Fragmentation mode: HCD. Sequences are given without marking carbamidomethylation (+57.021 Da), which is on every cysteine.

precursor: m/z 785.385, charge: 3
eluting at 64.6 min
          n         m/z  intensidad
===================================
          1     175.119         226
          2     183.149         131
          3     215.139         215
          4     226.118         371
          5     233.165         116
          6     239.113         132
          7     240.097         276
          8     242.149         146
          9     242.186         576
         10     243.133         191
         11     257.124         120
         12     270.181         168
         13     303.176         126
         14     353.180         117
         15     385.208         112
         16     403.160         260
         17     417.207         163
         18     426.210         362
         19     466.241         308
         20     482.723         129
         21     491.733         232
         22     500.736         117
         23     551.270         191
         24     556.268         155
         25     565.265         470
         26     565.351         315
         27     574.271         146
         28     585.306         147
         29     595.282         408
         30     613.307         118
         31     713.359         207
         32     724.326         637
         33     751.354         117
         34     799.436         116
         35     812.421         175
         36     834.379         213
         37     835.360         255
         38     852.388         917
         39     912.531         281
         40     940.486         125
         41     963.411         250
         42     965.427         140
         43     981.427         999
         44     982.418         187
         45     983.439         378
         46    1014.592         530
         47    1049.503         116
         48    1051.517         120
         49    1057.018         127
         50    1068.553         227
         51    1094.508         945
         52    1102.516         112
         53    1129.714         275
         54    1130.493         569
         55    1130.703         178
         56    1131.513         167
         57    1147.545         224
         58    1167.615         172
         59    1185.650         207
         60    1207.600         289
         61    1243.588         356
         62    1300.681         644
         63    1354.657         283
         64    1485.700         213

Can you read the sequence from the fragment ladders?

Converting the precursor at m/z 785.385 (3+) to neutral mass gives 2353.133 Da.

Start at 19.018 (water plus a proton) and follow the y series from the C-terminus:
y1 175.119: +156.101 = R
y2 303.176: +128.057 = Q
y3 466.241: +163.065 = Y
y4 595.282: +129.041 = E
y5 724.326: +129.044 = E
y6 852.388: +128.062 = Q
y7 981.427: +129.039 = E
y8 1094.508: +113.081 = L/I
y9 1207.600: +113.092 = L/I
y10 1354.657: +147.057 = F
y11 1485.700: +131.043 = M
MH+ minus the last y ion: 868.44 = a stretch that the mass alone does not identify

b-ion series, N-terminus onward, starting at 1.007 (a proton):
b2 257.124: +256.117 = possibly Q + Q
b? 1147.545: +890.421 = a stretch that the mass alone does not identify

The complement of y 1485.700 lies 612.32 from b 257.124: a stretch that the mass alone does not identify

Sequence with mass gaps: <gap 256.117><gap 612.32>MFLLEQEEYQR. L = Leu or Ile.

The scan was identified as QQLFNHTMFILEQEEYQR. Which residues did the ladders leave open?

The gap of 256.117 is QQ, calculated 256.117.
The gap of 612.32 is LFNHT, calculated 612.302.
Calculated mass 2353.116 Da; observed 2353.133 Da.

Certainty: firm
Fragment annotation: 175.119 = y(1) | 303.176 = y(2) | 466.241 = y(3) | 595.282 = y(4) | 724.326 = y(5) | 852.388 = y(6) | 981.427 = y(7) | 1094.508 = y(8) | 1207.600 = y(9) | 1354.657 = y(10) | 1485.700 = y(11) | 1049.503 = y(16)^2+ | 257.124 = b(2) | 500.736 = b(8)^2+ | 1147.545 = b(9) | 574.271 = b(9)^2+ | 834.379 = y(6)-H2O | 835.360 = y(6)-NH3 | 963.411 = y(7)-H2O | 239.113 = b(2)-H2O | 240.097 = b(2)-NH3 | 353.180 = b(3)-NH3 | 613.307 = b(5)-H2O | 751.354 = b(6)-NH3 | 426.210 = b(7)-H2O^2+ | 983.439 = b(8)-NH3 | 491.733 = b(8)-H2O^2+ | 1130.493 = b(9)-NH3 | 565.265 = b(9)-H2O^2+ | 1243.588 = b(10)-NH3 | 215.139 = LE-CO internal | 242.149 = QL internal | 243.133 = LE internal